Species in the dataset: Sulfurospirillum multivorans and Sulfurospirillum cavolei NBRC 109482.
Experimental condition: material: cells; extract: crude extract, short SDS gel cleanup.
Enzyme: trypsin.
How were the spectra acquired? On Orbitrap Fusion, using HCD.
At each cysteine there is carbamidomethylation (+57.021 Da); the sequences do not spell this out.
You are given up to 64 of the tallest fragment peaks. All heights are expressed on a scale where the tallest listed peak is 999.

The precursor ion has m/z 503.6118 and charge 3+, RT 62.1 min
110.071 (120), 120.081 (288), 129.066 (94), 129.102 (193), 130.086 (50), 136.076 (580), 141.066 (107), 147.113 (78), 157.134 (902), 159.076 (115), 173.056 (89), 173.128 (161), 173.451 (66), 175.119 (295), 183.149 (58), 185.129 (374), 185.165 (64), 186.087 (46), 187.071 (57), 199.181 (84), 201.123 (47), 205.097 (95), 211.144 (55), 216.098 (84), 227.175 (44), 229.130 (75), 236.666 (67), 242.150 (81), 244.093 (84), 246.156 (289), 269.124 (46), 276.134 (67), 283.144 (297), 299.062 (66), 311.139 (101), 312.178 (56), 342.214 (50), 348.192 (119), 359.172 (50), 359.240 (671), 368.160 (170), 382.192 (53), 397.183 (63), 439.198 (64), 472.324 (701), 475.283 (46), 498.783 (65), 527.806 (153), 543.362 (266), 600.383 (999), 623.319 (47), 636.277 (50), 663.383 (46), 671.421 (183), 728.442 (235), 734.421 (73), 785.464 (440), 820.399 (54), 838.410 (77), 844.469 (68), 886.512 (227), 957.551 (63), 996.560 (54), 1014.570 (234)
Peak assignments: 175.119 is y1 +R, 246.156 is y2 +A, 359.240 is y3 +L, 472.324 is y4 +L, 236.666 is y4^2+, 543.362 is y5 +A, 600.383 is y6 +G, 671.421 is y7 +A, 728.442 is y8 +G, 785.464 is y9 +G, 886.512 is y10 +T, 957.551 is y11 +A, 1014.570 is y12 +G, 185.129 is b2 +AI, 348.192 is b3 +Y, 623.319 is b6 +FGA, 838.410 is b9 +TGG, 229.130 is y2-NH3, 342.214 is y3-NH3, 996.560 is y12-H2O, 498.783 is y12-H2O^2+, 820.399 is b9-H2O, 157.134 is a2, 129.066 is GA internal, 141.066 is TG-H2O internal, 159.076 is TG internal, 186.087 is GGA internal, 199.181 is LL-CO internal, 205.097 is FG internal, 216.098 is TGG internal, 227.175 is LL internal, 242.150 is GAL internal, 276.134 is FGA internal, 283.144 is YF-CO internal, 311.139 is YF internal, 368.160 is YFG internal, 439.198 is YFGA internal, 120.081 is Imm-F, 136.076 is Imm-Y
Proposed peptide: AIYFGATGGAGALLAR
Conf.: very high
Calculated mass: 1507.8147 Da | Intensity explained: 82% | Backbone bonds with an ion: 14 of 15 | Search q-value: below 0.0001 | Measured neutral mass: 1507.814 Da | Residues whose order the peaks leave open: A1-I2